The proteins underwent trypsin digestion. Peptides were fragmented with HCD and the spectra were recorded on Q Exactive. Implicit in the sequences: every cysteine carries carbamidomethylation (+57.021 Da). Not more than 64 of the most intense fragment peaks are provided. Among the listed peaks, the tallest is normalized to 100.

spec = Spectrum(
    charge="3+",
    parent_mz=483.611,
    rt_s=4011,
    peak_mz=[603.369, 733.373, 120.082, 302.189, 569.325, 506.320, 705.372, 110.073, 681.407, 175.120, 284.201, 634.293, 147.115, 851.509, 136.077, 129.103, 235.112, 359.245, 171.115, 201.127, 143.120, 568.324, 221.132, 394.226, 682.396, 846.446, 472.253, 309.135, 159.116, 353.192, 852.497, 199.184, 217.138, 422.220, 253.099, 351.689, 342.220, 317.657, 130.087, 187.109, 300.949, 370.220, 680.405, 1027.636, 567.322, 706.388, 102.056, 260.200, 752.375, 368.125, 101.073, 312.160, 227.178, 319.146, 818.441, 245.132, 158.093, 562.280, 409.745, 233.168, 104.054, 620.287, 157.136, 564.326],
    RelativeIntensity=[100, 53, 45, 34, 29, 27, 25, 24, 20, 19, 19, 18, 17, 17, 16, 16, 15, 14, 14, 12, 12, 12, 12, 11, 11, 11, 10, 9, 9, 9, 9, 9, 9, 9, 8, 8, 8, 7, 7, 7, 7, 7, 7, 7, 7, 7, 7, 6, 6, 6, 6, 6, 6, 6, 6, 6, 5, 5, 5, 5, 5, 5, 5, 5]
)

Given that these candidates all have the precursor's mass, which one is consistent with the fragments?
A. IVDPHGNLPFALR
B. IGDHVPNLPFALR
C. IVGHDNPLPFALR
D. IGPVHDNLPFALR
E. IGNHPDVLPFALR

E
Match counts for b and y ions: 7 for A, 8 for B, 7 for C, 8 for D and 10 for E.

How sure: 0.99
What each peak is:
mz,ion
175.120,y1
359.245,y3
506.320,y4
603.369,y5
302.189,y5 2+
171.115,b2
422.220,b4
634.293,b6
317.657,b6 2+
733.373,b7
846.446,b8
472.253,b9 2+
158.093,y1-NH3
342.220,y3-NH3
309.135,b6-NH3 2+
143.120,a2
394.226,a4
705.372,a7
217.138,int(PF-CO)
245.132,int(PF)
312.160,int(PDV)
110.073,immonium H
120.082,immonium F